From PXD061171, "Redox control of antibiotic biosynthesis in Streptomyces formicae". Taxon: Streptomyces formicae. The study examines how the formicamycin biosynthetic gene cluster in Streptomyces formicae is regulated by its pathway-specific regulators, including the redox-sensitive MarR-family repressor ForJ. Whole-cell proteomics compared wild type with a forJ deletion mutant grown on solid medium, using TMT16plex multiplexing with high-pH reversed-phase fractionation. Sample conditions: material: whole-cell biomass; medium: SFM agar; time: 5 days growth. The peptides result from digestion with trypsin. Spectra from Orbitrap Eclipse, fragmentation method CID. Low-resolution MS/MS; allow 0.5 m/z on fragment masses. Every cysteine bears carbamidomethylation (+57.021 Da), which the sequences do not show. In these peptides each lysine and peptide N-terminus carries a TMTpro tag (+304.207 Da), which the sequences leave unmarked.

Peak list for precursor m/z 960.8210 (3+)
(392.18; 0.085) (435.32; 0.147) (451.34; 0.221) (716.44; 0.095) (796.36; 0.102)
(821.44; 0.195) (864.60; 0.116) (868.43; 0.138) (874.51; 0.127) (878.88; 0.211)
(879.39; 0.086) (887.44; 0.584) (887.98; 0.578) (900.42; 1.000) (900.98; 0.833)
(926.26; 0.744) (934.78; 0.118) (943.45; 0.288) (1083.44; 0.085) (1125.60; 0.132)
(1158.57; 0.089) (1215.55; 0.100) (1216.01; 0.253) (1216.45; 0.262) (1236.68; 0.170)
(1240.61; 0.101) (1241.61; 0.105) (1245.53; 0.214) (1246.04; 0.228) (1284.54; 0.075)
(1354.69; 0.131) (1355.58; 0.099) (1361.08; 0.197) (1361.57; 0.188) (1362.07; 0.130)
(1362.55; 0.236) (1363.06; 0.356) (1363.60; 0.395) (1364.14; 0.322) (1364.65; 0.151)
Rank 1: SPNIFFDDVWAANDDFRDK (confidence 90%)
PTMs: only the fixed ones
Backbone bonds with an ion: 7 of 18
Taxon: Streptomyces formicae
Observed mass: 2879.441 Da
Residues the ladder does not order: P2-I4, F5-D7, V9-A11, A12-D15, F16-D18
Matched peaks:
451.34 → y1 +K
435.32 → y4^2 +FRD
1284.54 → y8
878.88 → y12^2
1083.44 → y15^2 +FFD
1245.53 → y18^2 +PNI
392.18 → b1 +S
716.44 → b4 +PNI
1125.60 → b7 +FFD
1240.61 → b8 +D
1216.01 → b18^2